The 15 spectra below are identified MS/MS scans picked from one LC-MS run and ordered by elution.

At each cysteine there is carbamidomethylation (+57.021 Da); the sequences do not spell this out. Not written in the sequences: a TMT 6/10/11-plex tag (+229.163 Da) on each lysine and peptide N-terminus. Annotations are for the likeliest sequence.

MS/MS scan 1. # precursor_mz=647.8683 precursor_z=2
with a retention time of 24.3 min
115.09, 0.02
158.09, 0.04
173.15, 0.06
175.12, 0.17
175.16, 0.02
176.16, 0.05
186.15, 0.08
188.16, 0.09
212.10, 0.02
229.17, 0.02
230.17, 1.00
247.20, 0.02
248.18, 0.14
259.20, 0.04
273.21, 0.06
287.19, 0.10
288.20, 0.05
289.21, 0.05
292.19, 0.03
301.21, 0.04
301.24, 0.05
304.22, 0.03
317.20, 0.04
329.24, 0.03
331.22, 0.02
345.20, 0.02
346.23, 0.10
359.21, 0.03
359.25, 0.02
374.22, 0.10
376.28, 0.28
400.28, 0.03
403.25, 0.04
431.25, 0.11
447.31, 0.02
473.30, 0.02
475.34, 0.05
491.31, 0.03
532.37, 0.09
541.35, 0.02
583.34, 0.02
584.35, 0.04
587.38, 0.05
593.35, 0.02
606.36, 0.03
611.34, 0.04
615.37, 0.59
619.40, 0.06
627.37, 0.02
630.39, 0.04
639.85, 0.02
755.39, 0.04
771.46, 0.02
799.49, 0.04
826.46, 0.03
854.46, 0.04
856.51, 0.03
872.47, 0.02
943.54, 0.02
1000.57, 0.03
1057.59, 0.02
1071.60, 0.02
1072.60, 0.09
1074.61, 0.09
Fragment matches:
376.28  y1
475.34  y2
532.37  y3
619.40  y4
287.19  b1
374.22  b2
431.25  b3
359.25  y1-NH3
799.49  y6-CH4SO
856.51  y7-CH4SO
943.54  y8-CH4SO
611.34  b5-CH4SO
755.39  b7-CH4SO
854.46  b8-CH4SO
259.20  a1
346.23  a2
403.25  a3
615.37  prec-CH4SO(2+)
230.17  tag ion
First choice: GSGPM(ox)SGVK picked at isotope +1, probability 98%
Modified residues: oxidation on M5

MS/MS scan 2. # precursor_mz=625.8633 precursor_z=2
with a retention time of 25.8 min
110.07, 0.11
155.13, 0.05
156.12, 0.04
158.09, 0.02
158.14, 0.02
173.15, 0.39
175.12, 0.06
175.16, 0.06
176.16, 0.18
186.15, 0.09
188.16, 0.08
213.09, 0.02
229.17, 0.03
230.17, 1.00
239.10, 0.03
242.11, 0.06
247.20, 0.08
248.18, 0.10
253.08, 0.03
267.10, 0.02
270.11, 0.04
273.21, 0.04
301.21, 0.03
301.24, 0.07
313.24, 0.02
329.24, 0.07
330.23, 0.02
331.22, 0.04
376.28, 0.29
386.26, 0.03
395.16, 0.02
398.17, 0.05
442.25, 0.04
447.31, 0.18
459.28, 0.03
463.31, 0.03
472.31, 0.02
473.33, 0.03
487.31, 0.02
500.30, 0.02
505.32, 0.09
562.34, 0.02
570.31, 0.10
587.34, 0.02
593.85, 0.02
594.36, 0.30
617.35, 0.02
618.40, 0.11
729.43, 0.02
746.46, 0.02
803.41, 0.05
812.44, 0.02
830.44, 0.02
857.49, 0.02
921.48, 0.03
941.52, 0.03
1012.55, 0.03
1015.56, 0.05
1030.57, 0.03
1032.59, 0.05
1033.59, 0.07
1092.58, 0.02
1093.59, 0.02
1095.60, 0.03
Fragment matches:
376.28  y1
447.31  y2
562.34  y3
921.48  y7
329.24  b1
386.26  b2
500.30  b3
587.34  b4
803.41  b6
570.31  b4-NH3
301.24  a1
472.31  a3
230.17  tag ion
First choice: VGNSTDAK picked at isotope +1, probability 99%
Modified residues: only the fixed ones
From protein: Stage V sporulation protein S (EMIHUDRAFT_370690, R1BYH0)
Protein positions: 139-146

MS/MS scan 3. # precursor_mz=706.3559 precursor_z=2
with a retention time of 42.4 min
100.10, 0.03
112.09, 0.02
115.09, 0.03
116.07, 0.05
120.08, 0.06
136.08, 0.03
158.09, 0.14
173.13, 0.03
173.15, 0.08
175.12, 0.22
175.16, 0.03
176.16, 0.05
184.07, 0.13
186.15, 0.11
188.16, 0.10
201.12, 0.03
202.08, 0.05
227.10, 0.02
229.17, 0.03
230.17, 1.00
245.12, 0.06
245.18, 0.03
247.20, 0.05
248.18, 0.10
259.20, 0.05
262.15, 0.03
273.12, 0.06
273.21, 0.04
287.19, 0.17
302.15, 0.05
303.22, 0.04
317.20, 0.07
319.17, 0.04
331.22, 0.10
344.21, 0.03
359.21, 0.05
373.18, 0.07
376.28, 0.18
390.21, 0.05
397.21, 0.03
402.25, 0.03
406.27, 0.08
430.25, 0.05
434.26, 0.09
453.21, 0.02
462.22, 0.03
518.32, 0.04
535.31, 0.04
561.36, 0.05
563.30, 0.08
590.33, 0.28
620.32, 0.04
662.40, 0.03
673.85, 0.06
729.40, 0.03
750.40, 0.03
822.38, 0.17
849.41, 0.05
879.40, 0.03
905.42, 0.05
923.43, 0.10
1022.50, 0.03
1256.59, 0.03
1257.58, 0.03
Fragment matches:
175.12  y1
262.15  y2
319.17  y3
390.21  y4
590.33  y6
849.41  y9
287.19  b1
434.26  b2
563.30  b3
620.32  b4
822.38  b6
923.43  b7
1022.50  b8
158.09  y1-NH3
245.12  y2-NH3
302.15  y3-NH3
373.18  y4-NH3
905.42  b7-H2O
259.20  a1
406.27  a2
535.31  a3
112.09  immonium R-NH3
120.08  immonium F
230.17  tag ion
First choice: GFEGSDTVAGSR, probability 99%
Modified residues: only the fixed ones
Termini: one end was not made by the enzyme

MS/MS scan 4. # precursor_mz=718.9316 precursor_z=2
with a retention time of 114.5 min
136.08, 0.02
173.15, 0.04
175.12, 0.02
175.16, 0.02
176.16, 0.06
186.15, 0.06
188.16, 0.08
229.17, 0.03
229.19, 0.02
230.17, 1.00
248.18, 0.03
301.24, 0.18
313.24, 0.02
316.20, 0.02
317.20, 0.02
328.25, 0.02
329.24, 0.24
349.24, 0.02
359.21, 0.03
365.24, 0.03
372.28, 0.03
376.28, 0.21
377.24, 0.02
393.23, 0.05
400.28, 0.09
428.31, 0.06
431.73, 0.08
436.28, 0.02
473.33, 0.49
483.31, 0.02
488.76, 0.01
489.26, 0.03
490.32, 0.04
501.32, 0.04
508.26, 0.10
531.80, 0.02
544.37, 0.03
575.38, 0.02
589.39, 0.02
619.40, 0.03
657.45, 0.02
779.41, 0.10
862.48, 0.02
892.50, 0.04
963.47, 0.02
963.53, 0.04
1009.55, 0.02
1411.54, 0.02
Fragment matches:
376.28  y1
473.33  y2
544.37  y3
657.45  y4
329.24  b1
400.28  b2
501.32  b3
779.41  b5
892.50  b6
963.53  b7
483.31  b3-H2O
301.24  a1
372.28  a2
136.08  immonium Y
230.17  tag ion
First choice: VATYDLAPK picked at isotope +1, probability 99%
Modified residues: only the fixed ones
From protein: phosphoglycerate mutase (2,3-diphosphoglycerate-independent) (PGMI1, R1CCM8)
Protein positions: 378-386

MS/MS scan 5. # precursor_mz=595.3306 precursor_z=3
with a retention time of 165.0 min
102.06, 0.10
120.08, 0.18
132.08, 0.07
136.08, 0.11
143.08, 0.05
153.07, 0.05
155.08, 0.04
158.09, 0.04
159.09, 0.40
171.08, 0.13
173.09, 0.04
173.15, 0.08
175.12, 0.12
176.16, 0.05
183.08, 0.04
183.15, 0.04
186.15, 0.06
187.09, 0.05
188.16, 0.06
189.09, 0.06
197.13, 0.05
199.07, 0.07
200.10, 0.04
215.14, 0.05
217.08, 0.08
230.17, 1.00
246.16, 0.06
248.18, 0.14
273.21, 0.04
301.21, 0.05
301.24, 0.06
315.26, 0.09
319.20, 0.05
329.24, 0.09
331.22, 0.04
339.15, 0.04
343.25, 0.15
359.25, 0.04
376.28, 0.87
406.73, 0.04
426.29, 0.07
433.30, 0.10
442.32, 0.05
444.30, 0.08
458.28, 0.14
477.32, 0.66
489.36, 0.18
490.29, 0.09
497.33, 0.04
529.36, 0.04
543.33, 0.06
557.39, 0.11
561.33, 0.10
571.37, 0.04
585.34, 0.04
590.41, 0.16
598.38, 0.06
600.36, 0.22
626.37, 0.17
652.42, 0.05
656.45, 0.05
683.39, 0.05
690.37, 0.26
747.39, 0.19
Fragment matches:
376.28  y1
477.32  y2
590.41  y3
343.25  b1
490.29  b2
561.33  b3
690.37  b4
359.25  y1-NH3
426.29  b2-CH4SO
497.33  b3-CH4SO
626.37  b4-CH4SO
315.26  a1
102.06  immonium E
159.09  immonium W
230.17  tag ion
First choice: LM(ox)AEWTSEITK picked at isotope +1, probability 99%
Modified residues: oxidation on M2
From protein: ATP synthase subunit d, mitochondrial (EHUX00137_LOCUS23040, A0A7S3SNA4)
Protein positions: 152-162

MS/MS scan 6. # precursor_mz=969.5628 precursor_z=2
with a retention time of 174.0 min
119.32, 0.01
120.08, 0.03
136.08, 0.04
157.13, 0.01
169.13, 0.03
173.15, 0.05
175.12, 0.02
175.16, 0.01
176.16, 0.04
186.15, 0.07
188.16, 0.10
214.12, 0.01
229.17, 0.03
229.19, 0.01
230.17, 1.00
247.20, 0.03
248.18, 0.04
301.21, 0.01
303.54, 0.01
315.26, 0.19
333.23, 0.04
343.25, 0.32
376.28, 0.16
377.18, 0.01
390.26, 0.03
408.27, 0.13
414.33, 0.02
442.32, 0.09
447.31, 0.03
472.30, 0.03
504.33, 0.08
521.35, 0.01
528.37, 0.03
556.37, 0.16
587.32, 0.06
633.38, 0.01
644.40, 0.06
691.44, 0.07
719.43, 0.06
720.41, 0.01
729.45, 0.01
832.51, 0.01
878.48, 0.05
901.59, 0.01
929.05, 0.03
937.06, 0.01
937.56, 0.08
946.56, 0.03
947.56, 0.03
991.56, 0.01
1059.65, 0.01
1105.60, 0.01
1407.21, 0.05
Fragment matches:
376.28  y1
447.31  y2
504.33  y3
633.38  y4
720.41  y5
878.48  y7
991.56  y8
1105.60  y9
343.25  b1
442.32  b2
556.37  b3
719.43  b4
832.51  b5
946.56  b6
1059.65  b7
315.26  a1
414.33  a2
528.37  a3
691.44  a4
377.18  int(VNY)
136.08  immonium Y
230.17  tag ion
947.56  b6+i
First choice: IVNYINLGTSEGAK picked at isotope +1, probability 99%
Modified residues: only the fixed ones

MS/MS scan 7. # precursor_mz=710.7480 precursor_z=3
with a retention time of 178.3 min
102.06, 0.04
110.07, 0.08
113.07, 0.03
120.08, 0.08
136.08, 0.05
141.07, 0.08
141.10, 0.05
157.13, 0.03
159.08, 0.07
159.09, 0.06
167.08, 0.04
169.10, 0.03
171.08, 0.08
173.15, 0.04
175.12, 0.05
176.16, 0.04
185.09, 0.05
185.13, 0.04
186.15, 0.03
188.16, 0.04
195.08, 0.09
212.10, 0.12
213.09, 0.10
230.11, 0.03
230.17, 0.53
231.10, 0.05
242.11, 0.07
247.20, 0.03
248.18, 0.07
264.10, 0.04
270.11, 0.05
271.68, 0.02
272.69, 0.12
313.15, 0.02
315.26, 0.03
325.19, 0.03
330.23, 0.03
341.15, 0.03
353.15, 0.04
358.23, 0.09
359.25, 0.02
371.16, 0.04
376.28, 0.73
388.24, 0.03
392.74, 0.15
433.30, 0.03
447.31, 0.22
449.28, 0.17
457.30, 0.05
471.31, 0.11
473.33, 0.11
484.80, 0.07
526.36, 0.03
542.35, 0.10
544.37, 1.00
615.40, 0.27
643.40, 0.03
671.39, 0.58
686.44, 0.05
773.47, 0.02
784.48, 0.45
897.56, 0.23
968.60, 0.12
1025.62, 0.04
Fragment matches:
376.28  y1
447.31  y2
544.37  y3
272.69  y3(2+)
615.40  y4
686.44  y5
773.47  y6
358.23  b1
471.31  b2
542.35  b3
671.39  b4
784.48  b5
897.56  b6
968.60  b7
1025.62  b8
359.25  y1-NH3
526.36  y3-H2O
330.23  a1
643.40  a4
141.07  int(GT-H2O)
141.10  int(AP-CO)
157.13  int(LA-CO)
159.08  int(GT)
169.10  int(AP)
185.13  int(LA)
212.10  int(AGT-H2O)
213.09  int(TE-H2O)
230.11  int(AGT)
231.10  int(TE)
102.06  immonium E
230.17  tag ion
First choice: QLAEILAGTETSAAPAK picked at isotope +1, probability 99%
Modified residues: only the fixed ones

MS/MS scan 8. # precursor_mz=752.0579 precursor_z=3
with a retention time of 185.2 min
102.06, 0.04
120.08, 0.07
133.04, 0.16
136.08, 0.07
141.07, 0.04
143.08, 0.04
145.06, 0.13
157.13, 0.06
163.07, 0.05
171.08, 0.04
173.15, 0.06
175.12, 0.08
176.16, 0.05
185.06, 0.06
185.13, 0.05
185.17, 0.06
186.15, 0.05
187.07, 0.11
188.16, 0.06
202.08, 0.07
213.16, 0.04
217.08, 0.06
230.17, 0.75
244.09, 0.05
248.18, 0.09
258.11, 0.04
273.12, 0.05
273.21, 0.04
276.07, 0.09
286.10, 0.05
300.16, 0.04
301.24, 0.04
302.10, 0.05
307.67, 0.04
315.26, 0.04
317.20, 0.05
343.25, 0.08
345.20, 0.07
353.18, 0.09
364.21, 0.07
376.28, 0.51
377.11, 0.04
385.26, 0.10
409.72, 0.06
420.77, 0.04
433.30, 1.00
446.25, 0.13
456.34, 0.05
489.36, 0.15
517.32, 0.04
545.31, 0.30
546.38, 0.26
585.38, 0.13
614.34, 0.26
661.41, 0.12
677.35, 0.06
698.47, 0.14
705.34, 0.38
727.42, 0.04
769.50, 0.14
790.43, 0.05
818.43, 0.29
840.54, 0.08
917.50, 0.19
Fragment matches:
376.28  y1
433.30  y2
546.38  y3
661.41  y4
345.20  b1
446.25  b2
545.31  b3
705.34  b4
818.43  b5
917.50  b6
317.20  a1
517.32  a3
677.35  a4
790.43  a5
157.13  int(LA-CO)
185.13  int(LA)
185.17  int(IV-CO)
187.07  int(AD)
213.16  int(IV)
217.08  int(DT)
276.07  int(CD)
300.16  int(LAD)
302.10  int(ADD)
377.11  int(DTC)
133.04  immonium C(cam)
230.17  tag ion
First choice: DTVCIVLADDTCDLGK picked at isotope +1, probability 99%
Modified residues: only the fixed ones
From protein: Cell division cycle protein 48 (EMIHUDRAFT_439359, R1B302)
Protein positions: 60-75

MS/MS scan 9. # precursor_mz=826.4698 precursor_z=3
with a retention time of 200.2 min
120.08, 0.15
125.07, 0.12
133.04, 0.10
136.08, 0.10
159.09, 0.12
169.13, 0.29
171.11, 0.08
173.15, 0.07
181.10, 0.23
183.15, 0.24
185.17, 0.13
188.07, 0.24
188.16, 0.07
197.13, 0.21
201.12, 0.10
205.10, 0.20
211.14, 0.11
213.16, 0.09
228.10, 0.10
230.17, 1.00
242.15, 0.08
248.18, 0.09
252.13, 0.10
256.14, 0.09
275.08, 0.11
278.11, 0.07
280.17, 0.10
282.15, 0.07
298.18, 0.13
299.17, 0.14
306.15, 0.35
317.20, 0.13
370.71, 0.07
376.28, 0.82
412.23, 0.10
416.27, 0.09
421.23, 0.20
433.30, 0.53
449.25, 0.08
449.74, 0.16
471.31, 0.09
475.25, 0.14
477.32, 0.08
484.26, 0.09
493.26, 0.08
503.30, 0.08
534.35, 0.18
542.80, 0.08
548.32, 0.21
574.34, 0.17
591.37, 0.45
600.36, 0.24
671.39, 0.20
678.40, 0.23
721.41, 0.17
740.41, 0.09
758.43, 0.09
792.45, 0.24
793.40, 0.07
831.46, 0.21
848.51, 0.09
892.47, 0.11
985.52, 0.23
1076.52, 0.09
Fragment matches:
376.28  y1
433.30  y2
534.35  y3
591.37  y4
678.40  y5
848.51  y7
471.31  b3
600.36  b4
671.39  b5
758.43  b6
1076.52  b9
416.27  y2-NH3
574.34  y4-NH3
740.41  b6-H2O
299.17  int(LQG)
133.04  immonium C(cam)
230.17  tag ion
First choice: LGAEASTGCVLVLQGLSGTGK picked at isotope +1, probability 99%
Modified residues: only the fixed ones

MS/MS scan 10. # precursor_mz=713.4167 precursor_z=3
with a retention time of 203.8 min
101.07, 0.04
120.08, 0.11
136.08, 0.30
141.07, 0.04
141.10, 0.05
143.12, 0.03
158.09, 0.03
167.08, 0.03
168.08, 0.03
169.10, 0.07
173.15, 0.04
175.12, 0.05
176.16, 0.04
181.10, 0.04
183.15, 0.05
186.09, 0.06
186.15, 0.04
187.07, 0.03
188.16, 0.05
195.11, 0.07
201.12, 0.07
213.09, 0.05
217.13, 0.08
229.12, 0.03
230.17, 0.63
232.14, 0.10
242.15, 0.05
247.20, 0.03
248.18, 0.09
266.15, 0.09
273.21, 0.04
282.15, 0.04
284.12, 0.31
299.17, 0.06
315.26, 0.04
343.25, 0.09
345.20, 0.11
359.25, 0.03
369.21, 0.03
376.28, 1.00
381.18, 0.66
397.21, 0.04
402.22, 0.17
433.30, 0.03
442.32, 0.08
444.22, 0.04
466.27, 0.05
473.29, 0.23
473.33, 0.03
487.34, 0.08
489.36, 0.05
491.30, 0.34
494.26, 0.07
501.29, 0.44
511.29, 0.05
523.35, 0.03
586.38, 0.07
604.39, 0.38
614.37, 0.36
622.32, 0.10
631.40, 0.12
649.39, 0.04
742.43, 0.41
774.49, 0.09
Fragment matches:
376.28  y1
491.30  y2
604.39  y3
774.49  y5
345.20  b1
402.22  b2
501.29  b3
614.37  b4
742.43  b5
359.25  y1-NH3
586.38  y3-H2O
473.29  a3
141.10  int(PA-CO)
158.09  int(QG-CO)
169.10  int(PA)
186.09  int(QG)
187.07  int(AD)
195.11  int(PP)
201.12  int(DL-CO)
229.12  int(DL)
242.15  int(LQ)
266.15  int(PPA)
284.12  int(PAD)
299.17  int(LQG)
381.18  int(PPAD)
397.21  int(PADL)
494.26  int(PPADL)
622.32  int(PPADLQ)
101.07  immonium Q
230.17  tag ion
First choice: DGVLQPPADLQGIIDK picked at isotope +1, probability 99%
Modified residues: only the fixed ones

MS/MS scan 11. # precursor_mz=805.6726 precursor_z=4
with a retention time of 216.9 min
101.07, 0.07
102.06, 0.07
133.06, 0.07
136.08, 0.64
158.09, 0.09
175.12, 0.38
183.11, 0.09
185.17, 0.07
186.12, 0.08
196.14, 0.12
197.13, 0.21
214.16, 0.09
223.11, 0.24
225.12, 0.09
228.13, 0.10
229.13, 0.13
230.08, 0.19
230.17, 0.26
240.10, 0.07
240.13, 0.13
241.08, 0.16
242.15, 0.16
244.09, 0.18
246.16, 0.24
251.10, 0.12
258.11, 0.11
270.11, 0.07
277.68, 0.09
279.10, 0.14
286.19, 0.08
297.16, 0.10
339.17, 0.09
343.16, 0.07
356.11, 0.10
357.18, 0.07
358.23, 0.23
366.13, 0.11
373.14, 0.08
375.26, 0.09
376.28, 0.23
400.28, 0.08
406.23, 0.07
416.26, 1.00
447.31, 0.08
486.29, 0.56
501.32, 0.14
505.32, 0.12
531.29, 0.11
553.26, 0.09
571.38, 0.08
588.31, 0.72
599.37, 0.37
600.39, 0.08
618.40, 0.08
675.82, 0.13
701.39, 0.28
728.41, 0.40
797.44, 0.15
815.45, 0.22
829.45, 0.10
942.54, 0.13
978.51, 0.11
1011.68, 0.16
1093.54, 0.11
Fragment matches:
175.12  y1
246.16  y2
416.26  y4
531.29  y5
588.31  y6
701.39  y7
829.45  y8
942.54  y9
358.23  b1
486.29  b2
599.37  b3
728.41  b4
815.45  b5
978.51  b6
1093.54  b7
158.09  y1-NH3
229.13  y2-NH3
406.23  y8-H2O(2+)
797.44  b5-H2O
571.38  a3
214.16  int(QI-CO)
223.11  int(SY-CO)
228.13  int(VQ)
230.08  int(DN)
240.10  int(QE-H2O)
242.15  int(QI)
244.09  int(DQ)
251.10  int(SY)
258.11  int(QE)
279.10  int(YD)
339.17  int(QEV-H2O)
343.16  int(IDN)
357.18  int(QEV)
366.13  int(SYD)
373.14  int(DQE)
101.07  immonium Q
102.06  immonium E
136.08  immonium Y
230.17  tag ion
First choice: QQIESYDQEVQIDNVGTVLQIGDGIAR picked at isotope +2, probability 98%
Modified residues: only the fixed ones
From protein: ATP synthase subunit alpha, chloroplastic (atpA, Q4G397)
Protein positions: 15-41

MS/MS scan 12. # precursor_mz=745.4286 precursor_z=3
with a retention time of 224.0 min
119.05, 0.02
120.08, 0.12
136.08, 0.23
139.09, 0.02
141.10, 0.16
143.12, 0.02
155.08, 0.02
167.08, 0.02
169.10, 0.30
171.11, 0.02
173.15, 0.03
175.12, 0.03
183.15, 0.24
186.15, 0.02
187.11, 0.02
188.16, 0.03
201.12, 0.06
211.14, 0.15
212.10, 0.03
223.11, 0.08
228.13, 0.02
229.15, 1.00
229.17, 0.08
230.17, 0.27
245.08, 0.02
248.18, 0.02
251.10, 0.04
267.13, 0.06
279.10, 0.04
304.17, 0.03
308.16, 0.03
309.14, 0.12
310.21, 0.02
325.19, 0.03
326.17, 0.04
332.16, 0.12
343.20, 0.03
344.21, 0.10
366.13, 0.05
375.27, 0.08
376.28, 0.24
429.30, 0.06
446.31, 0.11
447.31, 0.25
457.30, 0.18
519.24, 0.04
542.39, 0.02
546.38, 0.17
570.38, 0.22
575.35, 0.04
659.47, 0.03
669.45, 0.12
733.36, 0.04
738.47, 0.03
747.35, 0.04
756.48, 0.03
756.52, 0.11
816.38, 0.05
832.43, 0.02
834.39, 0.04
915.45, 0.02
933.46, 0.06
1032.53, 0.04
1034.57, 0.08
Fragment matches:
376.28  y1
447.31  y2
546.38  y3
659.47  y4
756.52  y5
519.24  b2
747.35  b4
834.39  b5
933.46  b6
1032.53  b7
429.30  y2-H2O
816.38  b5-H2O
915.45  b6-H2O
310.21  int(PLV)
332.16  int(PAY)
136.08  immonium Y
230.17  tag ion
First choice: ECLDSVVPAYLPLVAK picked at isotope +2, probability 90%
Modified residues: only the fixed ones
From protein: coproporphyrinogen oxidase (CPO, R1BIJ4)
Protein positions: 284-299

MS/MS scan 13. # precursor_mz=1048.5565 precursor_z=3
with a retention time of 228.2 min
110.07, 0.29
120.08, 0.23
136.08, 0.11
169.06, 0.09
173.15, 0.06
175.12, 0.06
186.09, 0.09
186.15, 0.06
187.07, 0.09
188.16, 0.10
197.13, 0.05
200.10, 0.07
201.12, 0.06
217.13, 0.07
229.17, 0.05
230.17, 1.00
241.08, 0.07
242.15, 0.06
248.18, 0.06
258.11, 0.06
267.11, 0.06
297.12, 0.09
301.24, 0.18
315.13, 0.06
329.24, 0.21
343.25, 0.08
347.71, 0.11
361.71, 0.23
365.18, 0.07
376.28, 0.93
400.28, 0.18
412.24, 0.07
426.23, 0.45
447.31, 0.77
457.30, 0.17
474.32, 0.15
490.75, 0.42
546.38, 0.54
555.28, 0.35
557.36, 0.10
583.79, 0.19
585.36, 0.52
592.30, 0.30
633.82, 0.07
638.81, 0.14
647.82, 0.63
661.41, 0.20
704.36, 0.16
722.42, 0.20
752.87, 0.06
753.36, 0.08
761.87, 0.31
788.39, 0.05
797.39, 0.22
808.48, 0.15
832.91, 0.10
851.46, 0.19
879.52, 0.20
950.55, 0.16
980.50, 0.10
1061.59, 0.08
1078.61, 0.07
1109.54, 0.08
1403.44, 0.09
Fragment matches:
376.28  y1
447.31  y2
546.38  y3
661.41  y4
808.48  y5
879.52  y6
950.55  y7
1078.61  y8
329.24  b1
400.28  b2
457.30  b3
585.36  b4
722.42  b5
361.71  b5(2+)
851.46  b6
426.23  b6(2+)
980.50  b7
490.75  b7(2+)
1109.54  b8
555.28  b8(2+)
583.79  b9(2+)
647.82  b10(2+)
704.36  b11(2+)
761.87  b12(2+)
797.39  b13(2+)
832.91  b14(2+)
1061.59  y8-NH3
638.81  b10-H2O(2+)
752.87  b12-H2O(2+)
753.36  b12-NH3(2+)
788.39  b13-H2O(2+)
301.24  a1
557.36  a4
169.06  int(EG-H2O)
186.09  int(GQ)
187.07  int(EG)
200.10  int(QA)
201.12  int(LS)
242.15  int(QL)
258.11  int(DAA)
267.11  int(HE)
297.12  int(EGQ-H2O)
315.13  int(EGQ)
110.07  immonium H
120.08  immonium F
230.17  tag ion
First choice: VAGQHEEEGQLDAALSSIQAAFDVAK picked at isotope +1, probability 99%
Modified residues: only the fixed ones

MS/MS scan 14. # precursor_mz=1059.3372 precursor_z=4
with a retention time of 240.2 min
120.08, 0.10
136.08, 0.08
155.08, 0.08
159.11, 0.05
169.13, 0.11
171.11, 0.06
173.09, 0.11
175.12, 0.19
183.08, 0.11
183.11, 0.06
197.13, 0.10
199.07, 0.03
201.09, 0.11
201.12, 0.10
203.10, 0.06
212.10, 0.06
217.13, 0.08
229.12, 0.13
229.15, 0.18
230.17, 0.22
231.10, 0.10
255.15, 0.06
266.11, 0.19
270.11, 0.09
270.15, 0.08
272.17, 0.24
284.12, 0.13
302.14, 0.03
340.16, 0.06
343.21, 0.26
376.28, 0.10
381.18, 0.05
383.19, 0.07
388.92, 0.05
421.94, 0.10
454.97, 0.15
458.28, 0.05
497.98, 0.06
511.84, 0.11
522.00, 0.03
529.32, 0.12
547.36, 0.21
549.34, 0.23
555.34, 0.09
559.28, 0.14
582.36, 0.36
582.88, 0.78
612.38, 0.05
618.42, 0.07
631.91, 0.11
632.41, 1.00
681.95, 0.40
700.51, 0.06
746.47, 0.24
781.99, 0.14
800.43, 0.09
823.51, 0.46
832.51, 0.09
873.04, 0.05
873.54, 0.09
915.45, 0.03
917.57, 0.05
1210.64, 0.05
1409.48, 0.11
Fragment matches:
175.12  y1
272.17  y2
343.21  y3
559.28  y5
800.43  y8
915.45  y9
1210.64  y12
700.51  b2
511.84  b6(2+)
547.36  b7(2+)
582.88  b8(2+)
632.41  b9(2+)
681.95  b10(2+)
746.47  b11(2+)
781.99  b12(2+)
832.51  b13(2+)
917.57  b15(2+)
255.15  y2-NH3
823.51  b13-H2O(2+)
873.04  b14-H2O(2+)
155.08  int(PG)
169.13  int(PV-CO)
171.11  int(AV)
173.09  int(AT)
183.08  int(EA-H2O)
183.11  int(TV-H2O)
197.13  int(PV)
201.09  int(EA)
201.12  int(TV)
203.10  int(TE-CO)
229.12  int(VE)
231.10  int(TE)
270.15  int(ATP)
284.12  int(EAT-H2O)
302.14  int(EAT)
230.17  tag ion
873.54  b14-H2O(2+)+i
First choice: IKPPGAAAVVEATVAESVTEATAVEATPVVDAAVSEAPR picked at isotope +2, probability 90%
Modified residues: only the fixed ones

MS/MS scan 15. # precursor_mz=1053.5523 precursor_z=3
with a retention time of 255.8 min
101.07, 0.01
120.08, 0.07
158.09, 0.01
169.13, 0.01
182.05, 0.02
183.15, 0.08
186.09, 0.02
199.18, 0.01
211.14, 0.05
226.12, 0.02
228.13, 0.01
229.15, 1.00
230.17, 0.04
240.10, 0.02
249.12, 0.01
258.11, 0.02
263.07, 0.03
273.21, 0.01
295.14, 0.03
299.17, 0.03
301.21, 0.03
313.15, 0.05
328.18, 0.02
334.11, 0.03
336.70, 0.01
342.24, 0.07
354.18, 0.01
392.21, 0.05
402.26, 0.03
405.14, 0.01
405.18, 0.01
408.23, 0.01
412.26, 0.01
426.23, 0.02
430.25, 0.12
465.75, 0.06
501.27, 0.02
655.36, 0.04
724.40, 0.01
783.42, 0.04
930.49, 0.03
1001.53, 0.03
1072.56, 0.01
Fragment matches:
229.15  y2
342.24  y3
301.21  b1
430.25  b2
655.36  b4
783.42  b5
930.49  b6
1001.53  b7
1072.56  b8
211.14  y2-H2O
273.21  a1
402.26  a2
158.09  int(NA-CO)
186.09  int(NA)
226.12  int(PQ)
228.13  int(LN)
240.10  int(EQ-H2O)
258.11  int(EQ)
263.07  int(DM(ox))
295.14  int(PSQ-H2O)
299.17  int(LNA)
313.15  int(PSQ)
334.11  int(ADM(ox))
354.18  int(PQQ)
405.14  int(AADM(ox))
405.18  int(FEQ)
412.26  int(LLNA)
426.23  int(PSQL)
101.07  immonium Q
120.08  immonium F
230.17  tag ion
First choice: AEPQQFAADM(ox)IFEQEPSQLLNAILPL, probability 90%
Modified residues: oxidation on M10
From protein: F-ATPase gamma subunit (ATPase, R1DKU4)
Protein positions: 269-294
Termini: one end was not made by the enzyme

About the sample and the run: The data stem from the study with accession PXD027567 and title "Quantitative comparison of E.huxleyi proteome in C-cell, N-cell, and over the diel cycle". This sample is of Emiliania huxleyi origin. Proteolytic enzyme: trypsin. For these measurements the instrument was Q Exactive HF and fragmentation was done by HCD.